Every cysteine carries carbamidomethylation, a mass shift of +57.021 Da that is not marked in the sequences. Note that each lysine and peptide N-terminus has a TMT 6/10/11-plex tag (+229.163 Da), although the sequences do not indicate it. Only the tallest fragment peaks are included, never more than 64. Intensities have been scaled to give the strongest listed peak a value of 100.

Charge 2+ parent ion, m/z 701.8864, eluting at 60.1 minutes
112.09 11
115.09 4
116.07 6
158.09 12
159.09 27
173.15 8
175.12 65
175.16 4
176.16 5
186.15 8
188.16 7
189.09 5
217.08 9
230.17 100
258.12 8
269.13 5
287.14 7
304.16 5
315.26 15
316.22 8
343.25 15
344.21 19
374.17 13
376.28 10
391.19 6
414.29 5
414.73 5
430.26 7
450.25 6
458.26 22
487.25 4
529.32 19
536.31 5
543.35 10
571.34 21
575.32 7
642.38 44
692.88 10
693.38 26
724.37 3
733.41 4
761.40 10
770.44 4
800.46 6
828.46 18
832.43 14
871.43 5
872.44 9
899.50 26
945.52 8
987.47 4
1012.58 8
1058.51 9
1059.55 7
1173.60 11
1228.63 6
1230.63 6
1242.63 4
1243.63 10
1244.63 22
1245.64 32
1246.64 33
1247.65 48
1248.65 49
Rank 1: NNLAWALSER (firm, 99%)
Mods: only the fixed ones
Precursor error: +1.1 ppm
Cleavage: one end was not made by the enzyme
Interpreted peaks:
imm R-NH3: 112.09
y1-NH3: 158.09
imm W: 159.09
y1: 175.12
SE-CO internal: 189.09
SE internal: 217.08
whole tag: 230.17
AW internal: 258.12
y2-NH3: 287.14
y2: 304.16
a1: 316.22
b1: 344.21
y3-NH3: 374.17
y3: 391.19
a2: 430.26
b2: 458.26
y4-NH3: 487.25
a3: 543.35
b3: 571.34
y5: 575.32
b4: 642.38
precursor-H2O^2: 692.88
precursor-NH3^2: 693.38
y6: 761.40
a5: 800.46
b5: 828.46
y7: 832.43
b6: 899.50
y8: 945.52
b7: 1012.58
y9: 1059.55

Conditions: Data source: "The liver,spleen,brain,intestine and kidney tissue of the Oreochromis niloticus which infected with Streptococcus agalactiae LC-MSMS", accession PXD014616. The origin of the sample is Oreochromis niloticus niloticus. Recorded for this sample: fraction: 5. Proteins were proteolysed with trypsin. Data were collected with HCD fragmentation on Q Exactive.